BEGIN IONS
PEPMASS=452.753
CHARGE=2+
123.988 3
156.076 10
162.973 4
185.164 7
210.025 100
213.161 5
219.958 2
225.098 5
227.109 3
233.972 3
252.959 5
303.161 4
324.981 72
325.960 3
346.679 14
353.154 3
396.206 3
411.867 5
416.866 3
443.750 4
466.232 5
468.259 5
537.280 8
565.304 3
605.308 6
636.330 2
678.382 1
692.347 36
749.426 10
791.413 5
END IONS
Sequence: LVSHQLAH (prob. 0.99)
Formula: C40H65N13O11; Calculated mass: 903.4926 Da; Explained intensity: 34%; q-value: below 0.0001; Source protein: Cytochrome c oxidase subunit 5B, mitochondrial (COX5B, Q5S3G4); Species: Sus scrofa; Measured neutral mass: 903.491 Da; Order taken from the database: none
Fragment matches: y6 692.347; y6(2+) 346.679; b7 749.426; y1 156.076; a2 185.164; y5 605.308; y7 791.413; b2 213.161; y4 468.259; y5(2+) 303.161; prec-H2O(2+) 443.750; b5 565.304; int SHQ 353.154; y7(2+) 396.206; b6 678.382

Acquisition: The analysed material came from Sus scrofa domesticus. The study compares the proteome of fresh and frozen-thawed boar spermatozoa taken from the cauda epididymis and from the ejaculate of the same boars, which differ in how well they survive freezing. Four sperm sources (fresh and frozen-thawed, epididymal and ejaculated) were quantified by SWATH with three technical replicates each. The sample: material: spermatozoa. Protein digestion was performed with trypsin. Instrument = TripleTOF 5600.